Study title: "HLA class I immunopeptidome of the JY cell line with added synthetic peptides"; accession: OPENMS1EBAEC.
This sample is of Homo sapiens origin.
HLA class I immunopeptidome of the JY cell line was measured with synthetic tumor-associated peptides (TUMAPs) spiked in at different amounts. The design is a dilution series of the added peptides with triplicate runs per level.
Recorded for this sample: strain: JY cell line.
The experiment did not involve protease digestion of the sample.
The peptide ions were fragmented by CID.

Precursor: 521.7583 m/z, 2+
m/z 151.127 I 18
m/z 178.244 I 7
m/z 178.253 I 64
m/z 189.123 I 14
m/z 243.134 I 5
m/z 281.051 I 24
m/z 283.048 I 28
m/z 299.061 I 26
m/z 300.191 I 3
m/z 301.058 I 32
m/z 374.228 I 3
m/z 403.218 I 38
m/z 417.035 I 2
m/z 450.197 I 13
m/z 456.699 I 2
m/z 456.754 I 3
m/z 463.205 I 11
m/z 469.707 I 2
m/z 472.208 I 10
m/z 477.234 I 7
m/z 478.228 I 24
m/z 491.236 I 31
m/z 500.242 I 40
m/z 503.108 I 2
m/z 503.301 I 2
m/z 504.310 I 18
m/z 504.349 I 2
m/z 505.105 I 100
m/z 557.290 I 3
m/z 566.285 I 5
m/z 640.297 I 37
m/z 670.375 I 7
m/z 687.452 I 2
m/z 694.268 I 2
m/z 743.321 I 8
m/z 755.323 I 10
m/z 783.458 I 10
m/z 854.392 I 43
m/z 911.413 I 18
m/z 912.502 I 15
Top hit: TLFDYDVGL
P(correct): 99%
Modified residues: none; Molecular formula: C49H71N9O16; Calculated monoisotopic mass: 1041.5019 Da; Error: +0.2 ppm; Matched intensity: 25%; Bond coverage: 5 of 8; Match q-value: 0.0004; Organism: Homo sapiens; Observed mass: 1041.502 Da
What each peak is: b7 at 854.392, y4 at 403.218, b5 at 640.297, b8 at 911.413, y2 at 189.123, b6 at 755.323, b4 at 477.234, y5 at 566.285